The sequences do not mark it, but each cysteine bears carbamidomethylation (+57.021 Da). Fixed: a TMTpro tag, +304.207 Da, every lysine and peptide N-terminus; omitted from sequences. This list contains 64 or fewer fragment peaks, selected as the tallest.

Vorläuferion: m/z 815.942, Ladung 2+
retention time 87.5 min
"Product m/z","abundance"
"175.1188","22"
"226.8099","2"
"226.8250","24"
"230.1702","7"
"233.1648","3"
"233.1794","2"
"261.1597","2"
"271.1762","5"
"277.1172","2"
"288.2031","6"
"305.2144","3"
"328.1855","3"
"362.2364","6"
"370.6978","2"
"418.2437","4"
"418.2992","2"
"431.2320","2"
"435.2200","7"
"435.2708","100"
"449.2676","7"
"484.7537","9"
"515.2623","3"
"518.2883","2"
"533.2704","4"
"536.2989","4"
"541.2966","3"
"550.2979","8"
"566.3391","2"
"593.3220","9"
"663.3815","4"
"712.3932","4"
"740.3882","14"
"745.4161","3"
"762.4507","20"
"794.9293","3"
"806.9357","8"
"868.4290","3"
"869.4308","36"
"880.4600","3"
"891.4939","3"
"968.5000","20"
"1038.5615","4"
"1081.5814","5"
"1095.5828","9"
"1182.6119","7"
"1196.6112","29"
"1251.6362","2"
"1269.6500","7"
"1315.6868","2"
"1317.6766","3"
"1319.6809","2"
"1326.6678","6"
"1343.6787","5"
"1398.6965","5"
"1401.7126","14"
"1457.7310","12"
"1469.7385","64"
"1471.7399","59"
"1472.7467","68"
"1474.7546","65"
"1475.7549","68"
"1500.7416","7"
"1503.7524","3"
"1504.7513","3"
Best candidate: GSSGFEVLDFIR (confidence 99%)
Elemental formula: C68[13C]7H116N16[15N]2O22 | Theoretical neutral mass: 1629.8687 Da | Bond coverage: 11 of 11 | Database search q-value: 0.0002 | From protein: Two-component response regulator (Bd2139, Q6ML78) | Organism: Bdellovibrio bacteriovorus | Precursor neutral mass: 1629.869 Da | Order not shown by the fragments: none
Fragment assignments: y1 175.1188 | FI-CO internal 233.1648 | FI internal 261.1597 | y2-NH3 271.1762 | FE internal 277.1172 | y2 288.2031 | cleaved tag 305.2144 | VLD internal 328.1855 | b1 362.2364 | y3-NH3 418.2437 | y3 435.2708 | b2 449.2676 | b3-H2O 518.2883 | y4-NH3 533.2704 | b3 536.2989 | y4 550.2979 | b4 593.3220 | y5 663.3815 | a5 712.3932 | b5 740.3882 | y6 762.4507 | precursor-H2O++ 806.9357 | b6 869.4308 | y7 891.4939 | b7 968.5000 | y8 1038.5615 | b8 1081.5814 | y9 1095.5828 | y10 1182.6119 | b9 1196.6112 | y11-H2O 1251.6362 | y11 1269.6500 | a10 1315.6868 | b10 1343.6787

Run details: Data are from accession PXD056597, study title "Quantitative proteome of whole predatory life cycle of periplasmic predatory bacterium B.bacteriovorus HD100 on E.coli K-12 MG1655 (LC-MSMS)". Organism: Bdellovibrio bacteriovorus HD100. The sample: strain: HD100 and K-12 MG1655; material: cell pellet; genotype: wild type; medium: Ca/HEPES buffer. Proteolytic enzyme: trypsin. The instrument used was Orbitrap Fusion Lumos.